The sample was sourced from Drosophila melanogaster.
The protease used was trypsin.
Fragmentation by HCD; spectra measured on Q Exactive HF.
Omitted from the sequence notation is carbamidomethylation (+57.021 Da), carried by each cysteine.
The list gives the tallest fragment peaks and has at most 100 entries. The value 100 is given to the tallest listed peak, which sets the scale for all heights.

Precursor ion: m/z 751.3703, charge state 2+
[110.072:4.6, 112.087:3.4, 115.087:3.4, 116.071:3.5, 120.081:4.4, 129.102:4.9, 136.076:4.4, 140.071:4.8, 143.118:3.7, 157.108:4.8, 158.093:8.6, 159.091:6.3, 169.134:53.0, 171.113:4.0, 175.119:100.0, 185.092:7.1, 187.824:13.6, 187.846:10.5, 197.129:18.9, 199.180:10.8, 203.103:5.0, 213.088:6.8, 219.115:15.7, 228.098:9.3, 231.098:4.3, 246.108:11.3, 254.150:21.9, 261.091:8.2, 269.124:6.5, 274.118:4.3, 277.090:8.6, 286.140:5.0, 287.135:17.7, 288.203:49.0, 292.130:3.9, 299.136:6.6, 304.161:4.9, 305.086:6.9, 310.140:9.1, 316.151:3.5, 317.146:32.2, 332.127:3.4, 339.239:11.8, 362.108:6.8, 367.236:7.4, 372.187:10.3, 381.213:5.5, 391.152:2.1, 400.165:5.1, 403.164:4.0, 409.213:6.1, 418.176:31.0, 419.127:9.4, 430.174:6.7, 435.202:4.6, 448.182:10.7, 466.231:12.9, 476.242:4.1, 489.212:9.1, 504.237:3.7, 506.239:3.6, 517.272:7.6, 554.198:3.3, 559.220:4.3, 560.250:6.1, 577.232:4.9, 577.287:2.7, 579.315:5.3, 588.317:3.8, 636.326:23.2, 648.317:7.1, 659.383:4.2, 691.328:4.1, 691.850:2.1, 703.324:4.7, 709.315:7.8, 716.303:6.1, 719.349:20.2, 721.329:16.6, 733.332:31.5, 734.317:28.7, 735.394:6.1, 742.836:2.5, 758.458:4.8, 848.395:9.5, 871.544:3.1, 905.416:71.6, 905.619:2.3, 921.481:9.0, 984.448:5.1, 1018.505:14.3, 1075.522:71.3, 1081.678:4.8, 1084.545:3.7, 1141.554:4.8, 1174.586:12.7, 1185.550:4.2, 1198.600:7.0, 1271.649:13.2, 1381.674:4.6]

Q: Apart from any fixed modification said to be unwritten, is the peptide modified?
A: No, none to report.

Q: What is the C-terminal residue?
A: R = arginine.

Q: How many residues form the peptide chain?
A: It contains 14 residues.

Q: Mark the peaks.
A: 175.119 = y1; 288.203 = y2; 517.272 = y4; 648.317 = y5; 719.349 = y6; 848.395 = y7; 905.416 = y8; 1018.505 = y9; 1075.522 = y10; 1174.586 = y11; 1271.649 = y12; 636.326 = y12^2; 231.098 = b2; 157.108 = y1-H2O; 158.093 = y1-NH3; 213.088 = b2-H2O; 310.140 = b3-H2O; 409.213 = b4-H2O; 466.231 = b5-H2O; 579.315 = b6-H2O; 203.103 = a2; 143.118 = internal-GL-CO; 169.134 = internal-PV-CO; 171.113 = internal-GL; 197.129 = internal-PV; 254.150 = internal-PVG; 332.127 = internal-EAM; 367.236 = internal-PVGL; 112.087 = imm. R-NH3

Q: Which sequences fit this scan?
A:
1. ETPVGLGEAMNDIR (confidence 99%)

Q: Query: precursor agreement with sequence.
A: Using the theoretical m/z of 751.3694, one obtains an error of +1.2 ppm.

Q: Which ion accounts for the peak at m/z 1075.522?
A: At m/z 1075.522 the ion is y10, which denotes the last 10 residues (GLGEAMNDIR), charge 1+.

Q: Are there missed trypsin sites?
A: None were missed.